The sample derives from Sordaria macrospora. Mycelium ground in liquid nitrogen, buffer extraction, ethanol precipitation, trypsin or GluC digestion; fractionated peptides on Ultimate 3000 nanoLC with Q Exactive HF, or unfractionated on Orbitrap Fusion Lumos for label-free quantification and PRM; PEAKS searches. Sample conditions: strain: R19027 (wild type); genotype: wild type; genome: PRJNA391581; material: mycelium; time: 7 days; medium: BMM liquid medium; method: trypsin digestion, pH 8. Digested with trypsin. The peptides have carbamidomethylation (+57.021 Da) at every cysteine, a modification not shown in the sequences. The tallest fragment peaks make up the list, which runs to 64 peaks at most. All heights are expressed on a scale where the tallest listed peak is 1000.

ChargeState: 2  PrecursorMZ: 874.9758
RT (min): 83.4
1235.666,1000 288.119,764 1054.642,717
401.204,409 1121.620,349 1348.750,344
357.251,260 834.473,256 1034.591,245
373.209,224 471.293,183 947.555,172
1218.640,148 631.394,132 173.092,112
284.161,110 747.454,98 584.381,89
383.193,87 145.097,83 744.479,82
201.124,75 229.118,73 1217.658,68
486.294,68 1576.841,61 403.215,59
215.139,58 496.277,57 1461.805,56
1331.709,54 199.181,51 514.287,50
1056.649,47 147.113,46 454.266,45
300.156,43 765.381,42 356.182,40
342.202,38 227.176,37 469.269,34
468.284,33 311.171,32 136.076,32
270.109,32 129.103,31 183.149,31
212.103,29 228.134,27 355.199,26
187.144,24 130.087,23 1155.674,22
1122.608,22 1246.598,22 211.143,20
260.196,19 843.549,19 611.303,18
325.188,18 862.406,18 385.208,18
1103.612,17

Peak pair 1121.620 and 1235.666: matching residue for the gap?
Gap of 114.046 observed, consistent with residue mass 114.043 for asparagine (N).

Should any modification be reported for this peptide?
The answer is no.

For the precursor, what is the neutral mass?
1747.937 Da [(m/z − 1.00728) × 2].

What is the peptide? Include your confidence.
TADLINSSLSYLNPLK 0.99

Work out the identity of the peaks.
129.103: y1-H2O+
130.087: y1-NH3+
136.076: immonium Y
145.097: a2+
147.113: y1+
173.092: b2+
183.149: int. PL-CO
199.181: int. LI-CO
201.124: int. SL
211.143: int. PL
212.103: int. NP
227.176: int. LI
228.134: int. IN
229.118: int. DL
260.196: y2+
270.109: b3-H2O+
288.119: b3+
300.156: int. ADL
325.188: int. LNP
342.202: int. DLI
357.251: y3+
373.209: a4+
383.193: b4-H2O+
401.204: b4+
454.266: y4-NH3+
471.293: y4+
486.294: a5+
496.277: b5-H2O+
514.287: b5+
584.381: y5+
611.303: b6-NH3+
834.473: y7+
947.555: y8+
1034.591: y9+
1103.612: y10-H2O+
1121.620: y10+
1217.658: y11-H2O+
1218.640: y11-NH3+
1235.666: y11+
1331.709: y12-NH3+
1348.750: y12+

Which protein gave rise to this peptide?
U2 small nuclear ribonucleoprotein A' (SMACR_04749, A0A8S9A161), residues 4 to 19.

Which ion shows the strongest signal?
m/z 1235.666 corresponds to y11+, i.e. the last 11 residues (NSSLSYLNPLK), charge 1+.

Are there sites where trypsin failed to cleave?
Zero.